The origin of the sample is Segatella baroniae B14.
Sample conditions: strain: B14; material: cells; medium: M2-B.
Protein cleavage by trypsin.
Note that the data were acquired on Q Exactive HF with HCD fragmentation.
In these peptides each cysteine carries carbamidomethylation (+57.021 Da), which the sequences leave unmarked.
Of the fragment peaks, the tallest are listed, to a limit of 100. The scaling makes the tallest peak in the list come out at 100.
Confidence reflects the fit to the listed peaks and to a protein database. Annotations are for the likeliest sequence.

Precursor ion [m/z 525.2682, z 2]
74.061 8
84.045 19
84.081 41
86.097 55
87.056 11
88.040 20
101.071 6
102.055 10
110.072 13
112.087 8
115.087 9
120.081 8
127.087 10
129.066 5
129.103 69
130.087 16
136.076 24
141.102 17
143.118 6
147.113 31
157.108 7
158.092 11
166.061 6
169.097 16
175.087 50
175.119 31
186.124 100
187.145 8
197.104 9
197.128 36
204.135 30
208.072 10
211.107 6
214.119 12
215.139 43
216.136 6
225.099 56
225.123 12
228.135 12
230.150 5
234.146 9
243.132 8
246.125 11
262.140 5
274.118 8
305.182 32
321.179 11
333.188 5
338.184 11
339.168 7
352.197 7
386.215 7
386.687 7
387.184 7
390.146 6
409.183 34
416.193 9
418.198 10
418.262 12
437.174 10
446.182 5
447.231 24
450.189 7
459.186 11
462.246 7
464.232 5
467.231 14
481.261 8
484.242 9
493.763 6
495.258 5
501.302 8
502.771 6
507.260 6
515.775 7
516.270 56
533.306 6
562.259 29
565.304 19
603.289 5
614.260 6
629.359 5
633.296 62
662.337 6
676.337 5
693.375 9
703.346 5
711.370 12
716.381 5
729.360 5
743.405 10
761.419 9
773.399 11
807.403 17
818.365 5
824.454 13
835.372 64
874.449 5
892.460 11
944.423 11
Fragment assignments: 147.11 is y1, 204.14 is y2, 305.18 is y3, 418.26 is y4, 565.30 is y5, 807.40 is y7, 243.13 is b2, 129.10 is y1-H2O, 130.09 is y1-NH3, 186.12 is y2-H2O, 501.30 is y5-CH4SO, 629.36 is y6-CH4SO, 676.34 is y6-NH3, 743.41 is y7-CH4SO, 225.12 is b2-H2O, 339.17 is b3-H2O, 614.26 is b5-H2O, 102.06 is a1, 215.14 is a2, 390.15 is internal-NQM(ox), 74.06 is T immonium, 84.05 is E-H2O immonium, 84.08 is K-NH3 immonium, 86.10 is L/I immonium, 87.06 is N immonium, 101.07 is Q immonium
Hits:
1) ELNQM(ox)ITGK - 99%
Modified residues: oxidation on M5 | Formula: C43H76N12O16S | Calculated mass: 1048.5223 Da | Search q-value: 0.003 | Protein: Carboxy-processing protease (PBR_0012, D8DXI2) | Taxon: Segatella baroniae | Neutral mass: 1048.522 Da | Stretches of unproven order: E1-L2, N3-Q4
Likely co-fragmented peptide: RMVESLGTR (2+, m/z 524.78): 175.12 is y1, 333.19 is y3, 533.31 is y5, 603.29 is b5, 716.38 is b6, 761.42 is y7, 773.40 is b7, 874.45 is b8, 892.46 is y8